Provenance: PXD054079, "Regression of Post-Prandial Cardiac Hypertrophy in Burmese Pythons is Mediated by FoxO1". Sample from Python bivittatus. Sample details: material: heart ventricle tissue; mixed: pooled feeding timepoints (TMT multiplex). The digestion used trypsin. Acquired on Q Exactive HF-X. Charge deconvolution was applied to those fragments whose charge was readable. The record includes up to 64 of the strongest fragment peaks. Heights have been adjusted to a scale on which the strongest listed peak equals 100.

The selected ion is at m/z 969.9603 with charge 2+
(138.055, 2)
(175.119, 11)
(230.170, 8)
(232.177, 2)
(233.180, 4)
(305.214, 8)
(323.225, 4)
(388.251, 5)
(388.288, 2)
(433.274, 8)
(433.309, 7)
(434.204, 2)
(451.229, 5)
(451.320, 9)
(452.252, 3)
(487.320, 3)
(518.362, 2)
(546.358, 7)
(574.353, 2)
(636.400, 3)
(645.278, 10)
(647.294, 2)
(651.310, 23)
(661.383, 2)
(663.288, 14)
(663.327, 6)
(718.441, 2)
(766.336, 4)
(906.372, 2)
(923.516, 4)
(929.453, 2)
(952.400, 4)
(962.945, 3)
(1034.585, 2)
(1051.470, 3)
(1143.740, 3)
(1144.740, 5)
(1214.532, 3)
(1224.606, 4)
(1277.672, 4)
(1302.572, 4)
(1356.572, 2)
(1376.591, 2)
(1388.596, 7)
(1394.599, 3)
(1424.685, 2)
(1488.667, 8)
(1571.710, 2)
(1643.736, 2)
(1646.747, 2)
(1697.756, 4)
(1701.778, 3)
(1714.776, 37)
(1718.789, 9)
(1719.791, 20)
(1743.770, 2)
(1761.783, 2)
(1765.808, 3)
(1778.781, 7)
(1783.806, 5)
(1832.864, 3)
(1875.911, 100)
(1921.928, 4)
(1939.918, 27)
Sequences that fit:
  (+304.21)-M(+15.99)VSSYVGEN(+0.98)AEFER - confident, 99%
Elemental formula: C77[13C]7H128N18[15N]2O30S | Monoisotopic mass: 1937.9001 Da | Cleavages seen: 9 of 13 | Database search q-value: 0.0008 | Protein: Succinyl-CoA:3-ketoacid-coenzyme A transferase (OXCT1, A0A9F2KWL1)
Fragment matches: y1 = 175.119 | intact tag = 305.214 | y3-NH3 = 434.204 | y3 = 451.229 | b1 = 452.252 | b2-CH4SO = 487.320 | b3-CH4SO = 574.353 | y5 = 651.310 | b4-CH4SO = 661.383 | y6 = 766.336 | b6-CH4SO = 923.516 | y8 = 952.400 | y9 = 1051.470 | y10 = 1214.532 | b9-CH4SO = 1224.606 | y12 = 1388.596 | b11-CH4SO = 1424.685